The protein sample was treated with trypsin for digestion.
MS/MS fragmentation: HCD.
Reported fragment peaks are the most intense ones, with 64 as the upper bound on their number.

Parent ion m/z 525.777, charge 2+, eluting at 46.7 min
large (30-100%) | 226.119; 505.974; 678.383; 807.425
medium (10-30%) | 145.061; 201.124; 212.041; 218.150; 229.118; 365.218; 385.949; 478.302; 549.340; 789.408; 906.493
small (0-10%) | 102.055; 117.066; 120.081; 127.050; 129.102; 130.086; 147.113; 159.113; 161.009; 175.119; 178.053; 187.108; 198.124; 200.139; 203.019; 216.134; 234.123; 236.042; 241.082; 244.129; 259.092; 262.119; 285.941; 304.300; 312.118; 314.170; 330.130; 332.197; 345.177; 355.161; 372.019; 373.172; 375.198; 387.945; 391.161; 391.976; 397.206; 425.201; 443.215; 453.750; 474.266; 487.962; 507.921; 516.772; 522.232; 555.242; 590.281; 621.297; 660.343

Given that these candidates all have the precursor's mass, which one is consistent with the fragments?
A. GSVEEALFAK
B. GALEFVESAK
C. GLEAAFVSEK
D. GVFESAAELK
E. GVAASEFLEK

It's A: GSVEEALFAK. Matched fragment ions of the b and y series: 12 for A, 2 for B, 1 for C, 1 for D and 1 for E.

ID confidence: 0.99
Peaks accounted for: 102.055: imm E, 117.066: a2, 120.081: imm F, 127.050: b2-H2O, 129.102: y1-H2O, 130.086: y1-NH3, 145.061: b2, 147.113: y1, 159.113: int SV-CO, 187.108: int SV, 200.139: y2-H2O, 201.124: y2-NH3, 216.134: a3, 218.150: y2, 226.119: b3-H2O, 229.118: int VE, 241.082: int EE-H2O, 244.129: b3, 259.092: int EE, 312.118: int EEA-H2O, 314.170: int EAL, 330.130: int EEA, 332.197: int ALF, 345.177: a4, 355.161: b4-H2O, 365.218: y3, 373.172: b4, 443.215: int EEAL, 453.750: y8++, 478.302: y4, 516.772: precursor-H2O++, 549.340: y5, 555.242: b6-H2O, 678.383: y6, 789.408: y7-H2O, 807.425: y7, 906.493: y8